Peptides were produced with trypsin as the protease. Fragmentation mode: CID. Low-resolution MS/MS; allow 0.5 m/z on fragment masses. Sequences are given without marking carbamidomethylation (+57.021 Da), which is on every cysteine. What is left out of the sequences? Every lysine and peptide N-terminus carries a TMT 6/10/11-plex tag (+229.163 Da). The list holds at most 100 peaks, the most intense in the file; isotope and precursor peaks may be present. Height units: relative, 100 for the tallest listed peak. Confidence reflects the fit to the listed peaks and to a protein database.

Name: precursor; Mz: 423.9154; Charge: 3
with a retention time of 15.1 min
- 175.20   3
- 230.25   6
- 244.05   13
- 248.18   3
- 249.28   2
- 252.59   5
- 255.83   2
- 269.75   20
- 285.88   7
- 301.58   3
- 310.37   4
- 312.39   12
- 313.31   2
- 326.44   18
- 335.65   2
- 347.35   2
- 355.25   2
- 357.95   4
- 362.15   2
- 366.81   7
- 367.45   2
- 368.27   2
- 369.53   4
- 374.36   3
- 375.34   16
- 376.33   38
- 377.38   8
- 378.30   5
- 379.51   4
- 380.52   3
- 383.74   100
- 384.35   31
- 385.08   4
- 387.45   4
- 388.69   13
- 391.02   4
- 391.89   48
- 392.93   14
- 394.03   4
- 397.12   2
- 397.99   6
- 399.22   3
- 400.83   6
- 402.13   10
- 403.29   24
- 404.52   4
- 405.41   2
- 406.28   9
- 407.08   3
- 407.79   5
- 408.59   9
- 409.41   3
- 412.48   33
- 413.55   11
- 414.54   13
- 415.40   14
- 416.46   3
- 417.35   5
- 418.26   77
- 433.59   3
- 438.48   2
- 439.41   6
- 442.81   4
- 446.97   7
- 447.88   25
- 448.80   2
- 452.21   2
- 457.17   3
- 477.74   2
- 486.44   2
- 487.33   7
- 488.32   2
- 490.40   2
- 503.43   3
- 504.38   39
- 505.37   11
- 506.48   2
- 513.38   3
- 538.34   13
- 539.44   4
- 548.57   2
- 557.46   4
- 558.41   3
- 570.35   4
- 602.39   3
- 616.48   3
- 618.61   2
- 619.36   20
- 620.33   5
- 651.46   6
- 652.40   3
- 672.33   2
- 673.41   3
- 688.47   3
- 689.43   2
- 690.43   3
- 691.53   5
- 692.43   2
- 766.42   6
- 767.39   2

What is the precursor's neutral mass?
Taking the proton mass 1.00728 off the m/z and then multiplying by 3 gives 1268.724 Da.

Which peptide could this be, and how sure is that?
HGNLDQK 0.95

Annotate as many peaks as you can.
269.75 b3++, 326.44 b4++, 376.33 y1, 377.38 y1 isotope, 383.74 b5++, 406.28 b2-H2O, 407.08 b2-H2O isotope, 418.26 precursor-H2O+++, 447.88 b6++, 504.38 y2, 505.37 y2 isotope, 538.34 b3, 539.44 b3 isotope, 619.36 y3, 620.33 y3 isotope, 651.46 b4, 766.42 b5, 767.39 b5 isotope

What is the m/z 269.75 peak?
m/z 269.75 is identified as b3++, representing the first 3 residues (HGN), charge 2+.